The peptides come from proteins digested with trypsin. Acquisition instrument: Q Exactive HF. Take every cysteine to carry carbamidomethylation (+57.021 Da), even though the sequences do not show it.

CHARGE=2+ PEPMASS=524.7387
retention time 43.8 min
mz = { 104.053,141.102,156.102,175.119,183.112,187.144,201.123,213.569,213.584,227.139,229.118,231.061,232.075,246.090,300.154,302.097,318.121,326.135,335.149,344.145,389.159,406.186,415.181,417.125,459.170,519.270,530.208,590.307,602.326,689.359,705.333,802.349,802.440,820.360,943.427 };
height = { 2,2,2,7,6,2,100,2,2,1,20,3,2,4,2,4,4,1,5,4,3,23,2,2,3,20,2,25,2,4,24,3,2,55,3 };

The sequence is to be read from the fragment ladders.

The neutral mass is 1047.463 Da for the 2+ precursor at m/z 524.7387.

The y ladder begins at 19.018 (water plus a proton) and is read from the C-terminus:
y1 175.119: +156.101 = R
y2 335.149: +160.030 = C(+57.02)
y3 406.186: +71.037 = A
y4 519.270: +113.084 = L/I
y5 590.307: +71.037 = A
y6 705.333: +115.026 = D
y7 820.360: +115.027 = D
Whole peptide (MH+) minus the last y ion: 228.11 = a gap that fits D + L/I, or E + V, or M + P (order open)

b ladder, starting at 1.007 for a proton, read from the N-terminus:
b2 229.118: +228.111 = a gap that fits D + L/I, or E + V, or M + P (order open)
b3 344.145: +115.027 = D
b4 459.170: +115.025 = D
b5 530.208: +71.038 = A

Result: [228.111]DDALACR, incomplete where a mass is shown. L stands for leucine or isoleucine, which have the same mass.

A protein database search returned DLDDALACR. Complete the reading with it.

228.111 = DL (calculated 228.111)
Peptide mass: 1047.466 Da (calculated).

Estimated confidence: 99%
Matched peaks: 175.119 is y1, 201.123 is a2, 229.118 is b2, 231.061 is int DD, 232.075 is int AC, 300.154 is int DAL, 302.097 is int DDA, 318.121 is y2-NH3, 326.135 is b3-H2O, 335.149 is y2, 344.145 is b3, 389.159 is y3-NH3, 406.186 is y3, 415.181 is int LDDA, 459.170 is b4, 519.270 is y4, 530.208 is b5, 590.307 is y5, 705.333 is y6, 802.349 is y7-H2O, 820.360 is y7